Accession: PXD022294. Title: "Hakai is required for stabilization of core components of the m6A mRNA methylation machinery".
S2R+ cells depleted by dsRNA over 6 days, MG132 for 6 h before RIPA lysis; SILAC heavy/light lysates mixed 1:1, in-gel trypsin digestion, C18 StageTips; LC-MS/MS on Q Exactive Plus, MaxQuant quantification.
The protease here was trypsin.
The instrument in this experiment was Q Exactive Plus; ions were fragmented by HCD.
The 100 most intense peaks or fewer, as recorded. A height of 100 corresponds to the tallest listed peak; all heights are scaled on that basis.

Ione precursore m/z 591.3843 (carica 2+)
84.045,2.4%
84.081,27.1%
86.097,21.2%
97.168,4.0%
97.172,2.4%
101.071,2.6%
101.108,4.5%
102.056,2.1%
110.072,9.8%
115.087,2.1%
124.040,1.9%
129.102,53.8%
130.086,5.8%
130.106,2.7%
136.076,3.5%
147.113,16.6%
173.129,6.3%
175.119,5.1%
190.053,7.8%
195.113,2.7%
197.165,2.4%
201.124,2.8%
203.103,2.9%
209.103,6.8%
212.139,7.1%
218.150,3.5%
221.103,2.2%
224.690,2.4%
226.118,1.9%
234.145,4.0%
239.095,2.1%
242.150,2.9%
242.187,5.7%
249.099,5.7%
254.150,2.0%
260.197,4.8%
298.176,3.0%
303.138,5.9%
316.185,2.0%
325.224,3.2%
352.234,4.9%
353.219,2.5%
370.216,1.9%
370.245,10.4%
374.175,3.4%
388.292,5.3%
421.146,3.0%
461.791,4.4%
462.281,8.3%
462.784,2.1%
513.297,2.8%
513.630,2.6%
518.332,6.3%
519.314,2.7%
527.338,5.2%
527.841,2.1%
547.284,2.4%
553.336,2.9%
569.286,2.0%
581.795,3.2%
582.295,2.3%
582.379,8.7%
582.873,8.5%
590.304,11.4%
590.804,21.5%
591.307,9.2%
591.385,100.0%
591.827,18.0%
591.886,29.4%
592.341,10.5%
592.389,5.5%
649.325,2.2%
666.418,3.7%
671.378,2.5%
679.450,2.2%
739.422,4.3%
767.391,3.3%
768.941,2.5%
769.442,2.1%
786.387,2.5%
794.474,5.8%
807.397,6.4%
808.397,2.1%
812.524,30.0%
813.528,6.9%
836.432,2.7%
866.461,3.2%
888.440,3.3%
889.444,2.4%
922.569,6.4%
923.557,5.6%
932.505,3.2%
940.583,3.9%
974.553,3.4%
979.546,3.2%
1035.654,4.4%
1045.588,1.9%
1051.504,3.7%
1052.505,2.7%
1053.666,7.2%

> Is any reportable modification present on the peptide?
The answer is no.

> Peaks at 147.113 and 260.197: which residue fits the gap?
The two peaks differ by 113.084; this matches leucine or isoleucine (L/I), residue mass 113.084.

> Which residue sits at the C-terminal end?
K, lysine.

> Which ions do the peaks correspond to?
84.045,imm(Q-NH3)
84.081,imm(K-NH3)
86.097,imm(L/I)
101.071,imm(Q)
101.108,a(1)
129.102,y(1)-H2O
130.086,y(1)-NH3
130.106,y(1)-H2O isotope
147.113,y(1)
242.187,b(2)
260.197,y(2)
352.234,b(3)-H2O
353.219,b(3)-NH3
370.245,b(3)
388.292,y(3)
461.791,b(8)++
462.281,y(8)-NH3++
462.784,y(8)-NH3++ isotope
518.332,b(9)++
527.338,y(9)++
527.841,y(9)++ isotope
553.336,internal-PIVDK
582.379,parent-H2O++
582.873,parent-NH3++
591.385,parent++
591.886,parent++ isotope
592.389,parent++ 2nd isotope
666.418,internal-PIVDKI
679.450,b(6)
794.474,b(7)
812.524,y(7)
813.528,y(7) isotope
922.569,b(8)
923.557,y(8)-NH3
940.583,y(8)
1035.654,b(9)
1053.666,y(9)

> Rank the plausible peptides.
KLQPIVDKIK (prob. 0.99)
Likely co-fragmented peptide: TTLVFSEKEK (2+, m/z 591.32): b(2) 203.103, b(3) 316.185, y(6) 767.391, y(7) 866.461, y(8) 979.546